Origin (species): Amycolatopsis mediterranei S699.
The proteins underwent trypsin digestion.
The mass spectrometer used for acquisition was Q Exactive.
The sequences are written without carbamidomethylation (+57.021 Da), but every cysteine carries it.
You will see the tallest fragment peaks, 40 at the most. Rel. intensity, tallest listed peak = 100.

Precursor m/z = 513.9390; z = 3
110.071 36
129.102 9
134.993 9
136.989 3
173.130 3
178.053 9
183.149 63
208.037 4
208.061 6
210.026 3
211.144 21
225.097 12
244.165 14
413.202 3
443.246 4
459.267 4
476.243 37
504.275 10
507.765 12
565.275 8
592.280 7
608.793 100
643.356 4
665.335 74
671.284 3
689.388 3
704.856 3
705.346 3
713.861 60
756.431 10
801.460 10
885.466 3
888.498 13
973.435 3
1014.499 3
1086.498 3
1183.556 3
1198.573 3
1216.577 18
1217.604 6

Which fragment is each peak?
- y10++, 608.793
- y11++, 665.335
- a2+, 183.149
- y12++, 713.861
- y12+++, 476.243
- b2+, 211.144
- y10+, 1216.577
- y2+, 244.165
- y8++, 507.765
- y6+, 756.431
- y1-H2O+, 129.102
- y9++, 565.275
- y5+, 643.356
- y7++, 443.246
- int. PISD, 413.202
- y12-NH3++, 705.346
- y7+, 885.466
- y12-H2O++, 704.856
- int. PISDEE, 671.284
- y10-H2O+, 1198.573

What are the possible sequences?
{"IPISDEELERNPK": 0.99}